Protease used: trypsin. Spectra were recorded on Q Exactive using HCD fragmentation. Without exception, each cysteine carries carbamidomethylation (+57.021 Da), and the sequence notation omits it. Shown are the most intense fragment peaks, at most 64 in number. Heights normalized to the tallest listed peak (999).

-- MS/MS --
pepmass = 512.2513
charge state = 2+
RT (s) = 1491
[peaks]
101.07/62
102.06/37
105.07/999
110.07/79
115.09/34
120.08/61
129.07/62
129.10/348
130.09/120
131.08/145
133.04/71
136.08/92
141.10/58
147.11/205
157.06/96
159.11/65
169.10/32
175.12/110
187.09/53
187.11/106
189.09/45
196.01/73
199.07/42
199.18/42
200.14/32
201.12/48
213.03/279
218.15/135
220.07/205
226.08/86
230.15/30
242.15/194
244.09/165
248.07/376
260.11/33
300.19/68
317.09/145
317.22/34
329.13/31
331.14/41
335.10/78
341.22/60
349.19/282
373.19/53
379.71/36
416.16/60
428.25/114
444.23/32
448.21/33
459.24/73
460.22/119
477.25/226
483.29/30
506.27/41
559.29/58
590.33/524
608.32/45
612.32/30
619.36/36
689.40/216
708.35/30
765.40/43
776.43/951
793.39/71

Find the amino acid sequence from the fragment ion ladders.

The precursor at m/z 512.2513, charge 2+, has a neutral mass of 1022.488 Da.

The y series is read from the C-terminus and starts from water plus a proton (19.018):
y1 147.11: +128.09 = K
y2 218.15: +71.04 = A
y3 349.19: +131.04 = M
y4 477.25: +128.06 = Q
y5 590.33: +113.08 = L/I
y6 689.40: +99.07 = V
y7 776.43: +87.03 = S
From the end of the y ladder to the whole peptide (MH+): 247.07 = a gap consistent with C(+57.02) + S

b ladder, read from the N-terminal end, beginning with a proton (1.007):
b2 248.07: +247.06 = a gap consistent with C(+57.02) + S
b3 335.10: +87.03 = S

Sequence with mass gaps: <247.06>SVLQMAK. Any L could be I.

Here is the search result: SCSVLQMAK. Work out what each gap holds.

Gap 247.06 -> SC[Carbamidomethyl] (247.063)
Whole peptide: calculated 1022.489 Da, measured 1022.488.

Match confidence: 99%
Ion assignments:
101.07 Imm-Q
129.10 y1-H2O
130.09 y1-NH3
133.04 Imm-C(cam)
147.11 y1
159.11 internal SV-CO
169.10 internal SV-H2O
187.11 internal SV
200.14 y2-H2O
201.12 y2-NH3
218.15 y2
220.07 a2
242.15 internal LQ
248.07 b2
260.11 internal QM
300.19 internal SVL
317.09 b3-H2O
331.14 internal QMA
335.10 b3
341.22 internal VLQ
349.19 y3
373.19 internal LQM
379.71 y7-H2O 2+
416.16 b4-H2O
428.25 internal SVLQ
444.23 internal LQMA
459.24 y4-H2O
460.22 y4-NH3
477.25 y4
590.33 y5
689.40 y6
776.43 y7